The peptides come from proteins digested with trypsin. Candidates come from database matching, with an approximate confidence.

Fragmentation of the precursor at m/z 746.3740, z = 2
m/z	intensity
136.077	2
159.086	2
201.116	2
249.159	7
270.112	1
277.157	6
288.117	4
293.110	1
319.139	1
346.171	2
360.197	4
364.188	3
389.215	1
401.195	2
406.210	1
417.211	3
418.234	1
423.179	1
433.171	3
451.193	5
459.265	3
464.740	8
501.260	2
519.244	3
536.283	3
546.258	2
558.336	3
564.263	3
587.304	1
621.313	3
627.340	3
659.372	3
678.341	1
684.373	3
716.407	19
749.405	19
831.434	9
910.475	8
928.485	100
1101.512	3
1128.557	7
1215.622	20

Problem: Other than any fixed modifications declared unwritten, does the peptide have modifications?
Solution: Reportable modification: yes; deamidation on N7.

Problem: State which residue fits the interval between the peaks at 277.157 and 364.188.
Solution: A residue mass of 87.032, that of serine (S), matches the observed gap of 87.031.

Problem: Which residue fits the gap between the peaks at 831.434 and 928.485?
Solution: The spacing comes out at 97.051. That corresponds to proline (P), residue mass 97.053.

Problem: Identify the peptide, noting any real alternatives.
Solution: YLSAEPN(deam)GTVVANR - almost certain

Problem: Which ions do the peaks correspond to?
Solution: 360.20 -> y3 +ANR; 459.27 -> y4 +V; 558.34 -> y5 +V; 659.37 -> y6 +T; 716.41 -> y7 +G; 831.43 -> y8 +N(deam); 928.49 -> y9 +P; 464.74 -> y9 2+; 1128.56 -> y11 +AE; 277.16 -> b2 +YL; 364.19 -> b3 +S; 564.26 -> b5 +AE; 910.48 -> y9-H2O; 346.17 -> b3-H2O; 417.21 -> b4-H2O; 546.26 -> b5-H2O; 249.16 -> a2; 288.12 -> SAE internal; 136.08 -> immonium Y

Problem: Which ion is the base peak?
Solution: Assignment for m/z 928.485: y9, i.e. the last 9 residues (PNGTVVANR), charge 1+.